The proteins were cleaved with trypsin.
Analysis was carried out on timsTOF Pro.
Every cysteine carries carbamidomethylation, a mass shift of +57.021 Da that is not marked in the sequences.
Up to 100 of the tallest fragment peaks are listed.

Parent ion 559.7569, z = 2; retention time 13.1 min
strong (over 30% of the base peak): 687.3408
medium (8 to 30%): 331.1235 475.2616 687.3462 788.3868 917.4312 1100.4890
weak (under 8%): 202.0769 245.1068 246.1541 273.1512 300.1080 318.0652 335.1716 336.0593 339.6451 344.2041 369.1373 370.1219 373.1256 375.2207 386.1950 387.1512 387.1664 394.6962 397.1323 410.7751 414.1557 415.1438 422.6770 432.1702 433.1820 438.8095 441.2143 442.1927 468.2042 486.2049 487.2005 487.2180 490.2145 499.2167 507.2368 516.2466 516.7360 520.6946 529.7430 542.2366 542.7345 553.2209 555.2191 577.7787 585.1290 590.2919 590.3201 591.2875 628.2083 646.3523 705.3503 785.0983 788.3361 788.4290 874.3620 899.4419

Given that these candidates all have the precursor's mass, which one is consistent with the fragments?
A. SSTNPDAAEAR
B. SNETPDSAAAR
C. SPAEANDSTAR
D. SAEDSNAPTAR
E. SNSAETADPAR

Which one? B, SNETPDSAAAR.

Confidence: 0.99
Peaks accounted for: {"y2": 246.1541, "b3": 331.1235, "y7-H2O++": 335.1716, "y8++": 394.6962, "b4-H2O": 414.1557, "b4-NH3": 415.1438, "b4": 432.1702, "int NETP": 442.1927, "y5": 475.2616, "y10-H2O++": 507.2368, "y10++": 516.2466, "y6": 590.2919, "y7": 687.3408, "y8": 788.3868, "y9": 917.4312}